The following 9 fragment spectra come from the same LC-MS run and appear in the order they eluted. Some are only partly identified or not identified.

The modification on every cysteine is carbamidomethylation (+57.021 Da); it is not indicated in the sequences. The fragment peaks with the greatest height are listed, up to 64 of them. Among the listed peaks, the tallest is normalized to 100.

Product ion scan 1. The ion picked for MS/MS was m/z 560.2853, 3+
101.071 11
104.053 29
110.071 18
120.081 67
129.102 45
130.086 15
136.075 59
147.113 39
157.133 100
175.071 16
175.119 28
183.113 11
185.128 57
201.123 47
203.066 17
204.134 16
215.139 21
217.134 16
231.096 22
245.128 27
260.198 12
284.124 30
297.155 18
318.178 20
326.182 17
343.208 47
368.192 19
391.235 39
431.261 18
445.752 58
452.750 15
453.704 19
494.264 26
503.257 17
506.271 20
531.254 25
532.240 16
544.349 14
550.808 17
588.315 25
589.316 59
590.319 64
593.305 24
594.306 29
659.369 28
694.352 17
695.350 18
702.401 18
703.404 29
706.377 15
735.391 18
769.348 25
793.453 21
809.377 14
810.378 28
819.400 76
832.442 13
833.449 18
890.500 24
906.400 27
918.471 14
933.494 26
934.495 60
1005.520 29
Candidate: PAQAYVSQQDSLPFK
Chance of being right: 80%
Lower-ranked matches: none found
Ions assigned:
ion	m/z
Imm-F	120.081
Imm-Y	136.075
y1-H2O	129.102
y1	147.113
y3	391.235
b5	531.254
b4	368.192
b3	297.155
a5	503.257
y1-NH3	130.086
y6	706.377
Imm-Q	101.071

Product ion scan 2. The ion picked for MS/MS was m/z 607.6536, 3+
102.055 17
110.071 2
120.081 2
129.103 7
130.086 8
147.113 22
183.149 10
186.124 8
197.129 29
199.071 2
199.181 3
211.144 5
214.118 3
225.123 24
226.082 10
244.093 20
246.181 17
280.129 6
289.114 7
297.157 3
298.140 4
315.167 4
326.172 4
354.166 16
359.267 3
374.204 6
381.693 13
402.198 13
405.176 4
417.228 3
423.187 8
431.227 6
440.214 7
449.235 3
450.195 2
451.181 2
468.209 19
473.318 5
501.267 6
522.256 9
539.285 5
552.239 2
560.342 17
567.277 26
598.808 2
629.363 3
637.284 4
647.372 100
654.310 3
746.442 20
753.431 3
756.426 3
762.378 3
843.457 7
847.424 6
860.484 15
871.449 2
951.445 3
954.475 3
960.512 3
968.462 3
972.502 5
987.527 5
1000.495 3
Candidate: PIIEGHDVLAQAQSGTGK
Chance of being right: 80%
Lower-ranked matches: none found
Ions assigned:
ion	m/z
y5²⁺	225.123
y1	147.113
Imm-E	102.055
b7²⁺	381.693
a2	183.149
y2-H2O	186.124
y1-NH3	130.086
y1-H2O	129.103
y9	847.424
b8²⁺	431.227
b2	211.144
y5	449.235
b7	762.378
y10	960.512
Imm-H	110.071

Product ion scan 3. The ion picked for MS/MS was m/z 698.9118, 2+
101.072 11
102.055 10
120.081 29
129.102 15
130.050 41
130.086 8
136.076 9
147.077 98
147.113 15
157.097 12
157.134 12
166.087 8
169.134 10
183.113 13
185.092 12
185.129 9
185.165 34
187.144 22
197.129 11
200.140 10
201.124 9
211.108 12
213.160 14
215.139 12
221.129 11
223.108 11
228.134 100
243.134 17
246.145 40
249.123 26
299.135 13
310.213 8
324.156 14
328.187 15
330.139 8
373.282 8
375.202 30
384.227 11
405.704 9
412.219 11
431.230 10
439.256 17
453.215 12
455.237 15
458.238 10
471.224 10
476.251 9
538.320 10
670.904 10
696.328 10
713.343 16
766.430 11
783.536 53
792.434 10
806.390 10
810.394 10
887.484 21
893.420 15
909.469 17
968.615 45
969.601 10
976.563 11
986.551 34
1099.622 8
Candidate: GASGGVGQPLSLLLK
Chance of being right: 85%
Lower-ranked matches: none found
Ions assigned:
ion	m/z
y7	783.536
y9	968.615
y1-H2O	129.102
y1	147.113
a2	101.072
y1-NH3	130.086
y3	373.282
b5	330.139

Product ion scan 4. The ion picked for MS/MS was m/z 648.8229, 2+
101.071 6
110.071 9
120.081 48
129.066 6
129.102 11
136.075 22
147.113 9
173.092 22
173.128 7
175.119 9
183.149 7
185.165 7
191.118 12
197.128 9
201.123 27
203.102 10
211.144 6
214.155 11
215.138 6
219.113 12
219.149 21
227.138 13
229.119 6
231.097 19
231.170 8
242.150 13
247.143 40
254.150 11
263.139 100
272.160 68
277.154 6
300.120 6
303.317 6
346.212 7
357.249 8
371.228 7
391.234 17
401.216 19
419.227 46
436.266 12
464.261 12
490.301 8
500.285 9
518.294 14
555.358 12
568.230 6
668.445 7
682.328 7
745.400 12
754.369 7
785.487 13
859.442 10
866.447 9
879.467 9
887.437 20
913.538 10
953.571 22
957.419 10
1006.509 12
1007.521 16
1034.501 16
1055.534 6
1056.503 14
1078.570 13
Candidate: VINHPYYFPF
Chance of being right: 40%
Lower-ranked matches: none found
Ions assigned:
ion	m/z
y2	263.139
b5-H2O²⁺	272.160
Imm-F	120.081
Imm-Y	136.075
b7	887.437
b8	1034.501
a4	436.266
b4	464.261
a8	1006.509
a7	859.442
Imm-H	110.071
a2	185.165

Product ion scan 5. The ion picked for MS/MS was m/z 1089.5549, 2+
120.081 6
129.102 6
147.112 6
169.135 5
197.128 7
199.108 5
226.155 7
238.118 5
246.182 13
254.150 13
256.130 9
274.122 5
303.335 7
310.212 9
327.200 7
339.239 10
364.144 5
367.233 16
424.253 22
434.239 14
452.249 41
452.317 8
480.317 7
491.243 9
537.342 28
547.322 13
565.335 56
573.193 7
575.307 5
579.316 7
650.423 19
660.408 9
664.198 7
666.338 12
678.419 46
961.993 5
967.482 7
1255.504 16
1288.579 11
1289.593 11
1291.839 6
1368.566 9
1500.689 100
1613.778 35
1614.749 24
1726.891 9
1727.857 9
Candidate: PTGPVILPDGTYATESAFDVK
Chance of being right: 99%
Lower-ranked matches: none found
Ions assigned:
ion	m/z
y14	1500.689
b6	565.335
b7	678.419
b5	452.249
y15	1613.778
a6	537.342
a5	424.253
a7	650.423
int(GPVI)	367.233
b5-H2O	434.239
int(GPV)	254.150
y2	246.182
b6-H2O	547.322
b3	256.130
int(PVI)	310.212
b7-H2O	660.408
y5	579.316
int(PV)	197.128
y9	967.482
Imm-F	120.081
y1	147.112
y1-H2O	129.102
b2	199.108
y18²⁺	961.993
int(PV-CO)	169.135
b3-H2O	238.118

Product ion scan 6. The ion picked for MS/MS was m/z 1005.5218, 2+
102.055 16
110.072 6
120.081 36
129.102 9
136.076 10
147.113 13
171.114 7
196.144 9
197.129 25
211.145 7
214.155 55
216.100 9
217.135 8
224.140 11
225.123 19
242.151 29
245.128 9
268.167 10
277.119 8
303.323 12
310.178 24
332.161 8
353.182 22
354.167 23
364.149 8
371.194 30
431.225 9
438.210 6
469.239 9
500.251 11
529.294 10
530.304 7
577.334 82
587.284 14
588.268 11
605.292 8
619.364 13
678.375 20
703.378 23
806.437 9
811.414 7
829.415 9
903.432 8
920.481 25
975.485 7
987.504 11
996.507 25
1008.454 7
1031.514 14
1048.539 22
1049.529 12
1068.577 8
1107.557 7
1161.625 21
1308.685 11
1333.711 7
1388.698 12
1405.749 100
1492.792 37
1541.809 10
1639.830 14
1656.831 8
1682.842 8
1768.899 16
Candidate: QIEFSPFLQNQTPGIYK
Chance of being right: 99%
Lower-ranked matches: none found
Ions assigned:
ion	m/z
y12	1405.749
y5	577.334
a2	214.155
y13	1492.792
Imm-F	120.081
b3	371.194
b2	242.151
y8	920.481
precursor-H2O²⁺	996.507
y2	310.178
y12²⁺	703.378
b3-NH3	354.167
y9	1048.539
b3-H2O	353.182
y10	1161.625
y6	678.375
b2-NH3	225.123
Imm-E	102.055
y15	1768.899
b5-H2O	587.284
y14	1639.830
y9-NH3	1031.514
y1	147.113
y12-NH3	1388.698
b4-H2O	500.251
b5-NH3	588.268
b2-H2O	224.140
y11	1308.685
int(PGI)	268.167
Imm-Y	136.076
int(PGIY)	431.225
int(PF)	245.128
y1-H2O	129.102
y7	806.437
int(PF-CO)	217.135
b15-H2O	1682.842
b5	605.292
int(EF)	277.119
int(FSP)	332.161
int(EFS)	364.149
y14-H2O²⁺	811.414
int(GI)	171.114

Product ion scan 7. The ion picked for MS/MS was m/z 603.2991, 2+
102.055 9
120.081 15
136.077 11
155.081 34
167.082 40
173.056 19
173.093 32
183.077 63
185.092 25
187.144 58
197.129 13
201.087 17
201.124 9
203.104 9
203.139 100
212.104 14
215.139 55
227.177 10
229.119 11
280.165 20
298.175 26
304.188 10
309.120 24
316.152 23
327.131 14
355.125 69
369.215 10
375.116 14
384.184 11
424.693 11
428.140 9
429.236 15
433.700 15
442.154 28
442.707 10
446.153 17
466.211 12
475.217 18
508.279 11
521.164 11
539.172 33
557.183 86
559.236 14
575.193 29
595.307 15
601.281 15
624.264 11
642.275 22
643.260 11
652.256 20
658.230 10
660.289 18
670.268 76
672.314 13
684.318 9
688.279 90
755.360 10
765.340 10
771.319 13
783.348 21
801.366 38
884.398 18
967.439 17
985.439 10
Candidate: EAGDSDILTTLA
Chance of being right: 99%
Lower-ranked matches: none found
Ions assigned:
ion	m/z
y2	203.139
b7	688.279
b6-H2O	557.183
b7-H2O	670.268
b4-H2O	355.125
b2-H2O	183.077
int(LT-CO)	187.144
int(LT)	215.139
b8	801.366
a2	173.093
b6	575.193
b5-H2O	442.154
int(TT-H2O)	185.092
int(SDI)	316.152
b8-H2O	783.348
int(GD)	173.056
a7	660.289
b9-H2O	884.398
b2	201.087
int(SDIL)	429.236
int(GDSD)	375.116
int(LT-H2O)	197.129
int(DI)	229.119
b10-H2O	985.439
int(IL)	227.177
y3	304.188
int(TT)	203.104
int(DI-CO)	201.124
a1	102.055

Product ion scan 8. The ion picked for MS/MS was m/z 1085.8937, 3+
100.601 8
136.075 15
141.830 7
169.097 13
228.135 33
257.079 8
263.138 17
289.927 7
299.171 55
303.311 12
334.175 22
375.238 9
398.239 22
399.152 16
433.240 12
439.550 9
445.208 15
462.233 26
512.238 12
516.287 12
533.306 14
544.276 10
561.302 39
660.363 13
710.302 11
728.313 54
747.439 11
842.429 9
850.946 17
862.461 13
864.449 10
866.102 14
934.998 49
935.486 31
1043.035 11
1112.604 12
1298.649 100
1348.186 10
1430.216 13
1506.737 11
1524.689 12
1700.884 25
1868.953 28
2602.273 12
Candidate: VQAVYVPADDLTDPAPATTFAHLDATTVLSR
Chance of being right: 90%
Lower-ranked matches: none found
Ions assigned:
ion	m/z
y25²⁺	1298.649
b3	299.171
y18²⁺	934.998
b5	561.302
b2	228.135
y18	1868.953
int(QAVY)	462.233
y16	1700.884
int(AVY)	334.175
b4	398.239
int(VY)	263.138
y16²⁺	850.946
int(PADD)	399.152
Imm-Y	136.075
a5	533.306
b6	660.363
int(PA)	169.097
y8	862.461
int(PADDL)	512.238
y10	1112.604
y20²⁺	1043.035
y7	747.439
y26²⁺	1348.186
b5-NH3	544.276
y16-NH3²⁺	842.429
y3	375.238

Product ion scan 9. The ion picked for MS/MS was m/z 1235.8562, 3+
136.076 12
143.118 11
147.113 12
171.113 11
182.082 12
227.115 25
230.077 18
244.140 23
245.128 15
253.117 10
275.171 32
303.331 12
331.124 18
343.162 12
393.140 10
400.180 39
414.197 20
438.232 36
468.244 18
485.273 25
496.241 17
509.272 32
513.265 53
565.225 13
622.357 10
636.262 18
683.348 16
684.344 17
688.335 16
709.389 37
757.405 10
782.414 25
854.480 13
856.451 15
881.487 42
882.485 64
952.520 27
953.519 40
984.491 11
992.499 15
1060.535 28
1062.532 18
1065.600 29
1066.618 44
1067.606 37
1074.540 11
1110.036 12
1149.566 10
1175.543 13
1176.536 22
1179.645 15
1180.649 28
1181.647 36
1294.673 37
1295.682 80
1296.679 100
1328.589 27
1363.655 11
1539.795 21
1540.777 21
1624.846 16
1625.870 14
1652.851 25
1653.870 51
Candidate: AVDNIPVGPNFQDEEDEGEDLCN(+0.98)CEFSLAYGAK at M+2
Chance of being right: 35%
Lower-ranked matches: AVDNIPVGPN(+0.98)FQDEEDEGEDLCNCEFSLAYGAK at M+2 (prob. 30%); AVDNIPVGPNFQDEEDEGEDLCNCEFSLAYGAK at M+3 (prob. 10%); AVDNIPVGPNFQ(+0.98)DEEDEGEDLCNCEFSLAYGAK at M+2 (prob. 10%)
Ions assigned (top candidate):
ion	m/z
b5	513.265
b4	400.180
b7	709.389
y4	438.232
y5	509.272
y3	275.171
a5	485.273
b5-NH3	496.241
y8	856.451
Imm-Y	136.076
y1	147.113
int(DNI)	343.162
a2	143.118
b2	171.113
y6	622.357

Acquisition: Protease used: trypsin. Fragmentation method: HCD.